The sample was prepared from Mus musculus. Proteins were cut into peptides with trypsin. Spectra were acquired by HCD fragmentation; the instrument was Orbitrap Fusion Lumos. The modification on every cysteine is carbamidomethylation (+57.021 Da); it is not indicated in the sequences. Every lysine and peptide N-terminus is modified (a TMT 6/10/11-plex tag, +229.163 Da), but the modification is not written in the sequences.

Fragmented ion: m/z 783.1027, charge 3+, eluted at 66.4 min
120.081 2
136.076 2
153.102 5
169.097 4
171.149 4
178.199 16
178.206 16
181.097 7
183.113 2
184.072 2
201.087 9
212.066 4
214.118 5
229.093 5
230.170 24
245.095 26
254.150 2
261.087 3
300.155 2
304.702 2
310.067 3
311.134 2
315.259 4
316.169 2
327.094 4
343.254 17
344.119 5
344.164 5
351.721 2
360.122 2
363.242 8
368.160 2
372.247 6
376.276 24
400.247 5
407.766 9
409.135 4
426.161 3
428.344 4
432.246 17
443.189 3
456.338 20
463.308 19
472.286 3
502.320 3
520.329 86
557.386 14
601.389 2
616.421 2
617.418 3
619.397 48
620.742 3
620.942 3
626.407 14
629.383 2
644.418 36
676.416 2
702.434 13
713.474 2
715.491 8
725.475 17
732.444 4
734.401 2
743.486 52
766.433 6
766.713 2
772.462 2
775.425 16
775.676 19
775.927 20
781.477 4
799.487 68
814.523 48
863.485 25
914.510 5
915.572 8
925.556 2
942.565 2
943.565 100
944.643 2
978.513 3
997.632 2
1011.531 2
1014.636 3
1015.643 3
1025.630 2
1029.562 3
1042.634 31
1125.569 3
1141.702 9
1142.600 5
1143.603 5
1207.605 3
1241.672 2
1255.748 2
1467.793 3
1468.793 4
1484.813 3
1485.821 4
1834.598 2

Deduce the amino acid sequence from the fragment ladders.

Given a precursor m/z of 783.1027 and a charge of 3+, the neutral mass equals 2346.286 Da.

Beginning at water plus a proton (19.018), read the y ions from the C-terminus:
y1 376.276: +357.258 = K(+229.16)
y2 463.308: +87.032 = S
y3 520.329: +57.021 = G
y4 619.397: +99.068 = V
y5 766.433: +147.036 = M(+15.99)
y6 863.485: +97.052 = P
y7 978.513: +115.028 = D
MH+ - last y ion: 1368.78 = a stretch of undetermined residues

b-ion ladder, read starting at the N-terminus, from a single proton (1.007):
b1 343.254: +342.247 = L/I with the terminal +229.16
b2 456.338: +113.084 = L/I
b3 557.386: +101.048 = T
b4 644.418: +87.032 = S
b5 743.486: +99.068 = V
b6 814.523: +71.037 = A
b7 943.565: +129.042 = E
b8 1042.634: +99.069 = V
b9 1141.702: +99.068 = V
b10 1255.748: +114.046 = N
b12 1484.813: +229.065 = a gap that may be D + N (this step gives no order)

Between the cleavages of b 1255.748 and y 978.513, by the precursor mass: 114.04 = N

With a calculated mass of 2346.287 Da, LITSVAEVVNNDPM[+15.9949]VGSK is the matched peptide. The steps do not tell L from I, so the letters chosen there are not shown by the ladders.

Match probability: 0.99
Assignments:
internal AE 201.087
internal VN 214.118
internal NN 229.093
whole tag 230.170
internal PM[+15.9949] 245.095
internal VAE 300.155
a1 315.259
b1 343.254
internal NND 344.119
internal PM[+15.9949]V 344.164
internal DPM[+15.9949] 360.122
y1 376.276
y6-64^2 400.247
a2 428.344
y6^2 432.246
internal VNND 443.189
b2 456.338
y2 463.308
y3-18 502.320
y3 520.329
b3 557.386
y4-18 601.389
a4 616.421
y4 619.397
b4-18 626.407
b4 644.418
y5-64 702.434
a5 715.491
b5-18 725.475
b5 743.486
y5 766.433
y6-64 799.487
b6 814.523
y6 863.485
y7-64 914.510
a7 915.572
b7-18 925.556
b7 943.565
y7 978.513
a8 1014.636
a8+i 1015.643
b8 1042.634
b9 1141.702
y9-64 1142.600
y9-64+i 1143.603
y10-64 1241.672
b10 1255.748
b12-17 1467.793
b12-17+i 1468.793
b12 1484.813
b12+i 1485.821